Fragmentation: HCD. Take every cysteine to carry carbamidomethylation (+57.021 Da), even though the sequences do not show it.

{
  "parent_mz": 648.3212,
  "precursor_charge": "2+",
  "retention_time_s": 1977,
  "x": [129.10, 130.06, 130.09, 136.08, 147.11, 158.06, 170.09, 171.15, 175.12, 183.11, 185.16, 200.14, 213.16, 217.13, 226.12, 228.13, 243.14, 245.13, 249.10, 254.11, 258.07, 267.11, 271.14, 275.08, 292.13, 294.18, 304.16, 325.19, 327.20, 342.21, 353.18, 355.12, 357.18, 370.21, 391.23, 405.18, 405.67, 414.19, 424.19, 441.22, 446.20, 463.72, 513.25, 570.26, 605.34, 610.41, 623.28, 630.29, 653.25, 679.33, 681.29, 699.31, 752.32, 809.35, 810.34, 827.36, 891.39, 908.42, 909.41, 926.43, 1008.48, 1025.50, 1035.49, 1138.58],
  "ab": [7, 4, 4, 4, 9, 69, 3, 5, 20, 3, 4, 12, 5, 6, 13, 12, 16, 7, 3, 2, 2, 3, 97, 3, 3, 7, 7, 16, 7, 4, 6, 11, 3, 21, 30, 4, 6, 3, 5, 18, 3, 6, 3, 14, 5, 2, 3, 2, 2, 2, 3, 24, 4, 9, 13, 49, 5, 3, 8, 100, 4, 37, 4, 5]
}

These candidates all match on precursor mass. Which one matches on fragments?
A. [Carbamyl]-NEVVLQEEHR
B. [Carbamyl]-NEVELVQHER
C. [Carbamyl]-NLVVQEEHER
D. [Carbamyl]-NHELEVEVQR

C, sequence [Carbamyl]-NLVVQEEHER.

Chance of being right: 99%
Peak identities: 130.06 [a1], 158.06 [b1], 175.12 [y1], 185.16 [internal LV-CO], 200.14 [internal VQ-CO], 213.16 [internal LV], 228.13 [internal VQ], 243.14 [a2], 249.10 [internal EH-H2O], 254.11 [b2-NH3], 267.11 [internal EH], 271.14 [b2], 304.16 [y2], 327.20 [internal VVQ], 342.21 [a3], 353.18 [b3-NH3], 357.18 [internal VQE], 370.21 [b3], 405.18 [y6-H2O++], 405.67 [y6-NH3++], 414.19 [y6++], 424.19 [y3-NH3], 441.22 [y3], 463.72 [y7++], 513.25 [y8++], 570.26 [y4], 681.29 [y5-H2O], 699.31 [y5], 809.35 [y6-H2O], 810.34 [y6-NH3], 827.36 [y6], 908.42 [y7-H2O], 909.41 [y7-NH3], 926.43 [y7], 1008.48 [y8-NH3], 1025.50 [y8], 1138.58 [y9]